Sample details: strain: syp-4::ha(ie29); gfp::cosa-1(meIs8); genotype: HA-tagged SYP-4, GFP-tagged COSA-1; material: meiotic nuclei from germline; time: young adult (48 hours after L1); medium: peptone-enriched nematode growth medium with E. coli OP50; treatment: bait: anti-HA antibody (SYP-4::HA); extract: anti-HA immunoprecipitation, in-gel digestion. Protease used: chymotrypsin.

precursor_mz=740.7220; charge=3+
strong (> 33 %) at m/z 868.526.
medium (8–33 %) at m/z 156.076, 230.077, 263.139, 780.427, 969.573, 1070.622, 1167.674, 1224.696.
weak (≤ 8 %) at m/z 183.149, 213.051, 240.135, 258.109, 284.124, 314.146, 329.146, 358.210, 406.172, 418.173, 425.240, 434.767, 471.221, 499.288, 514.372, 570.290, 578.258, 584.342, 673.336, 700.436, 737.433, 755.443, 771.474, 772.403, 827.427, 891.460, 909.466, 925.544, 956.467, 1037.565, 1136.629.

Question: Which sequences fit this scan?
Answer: DNVEQKIEQVKEPIVDSLH (99%)

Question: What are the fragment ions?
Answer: 156.076: y1; 213.051: b2-17; 230.077: b2; 329.146: b3; 425.240: PIVD internal; 471.221: y4; 499.288: EQKI internal; 570.290: y5; 780.427: y7; 827.427: b7; 891.460: y8-18; 909.466: y8; 956.467: b8; 1037.565: y9; 1136.629: y10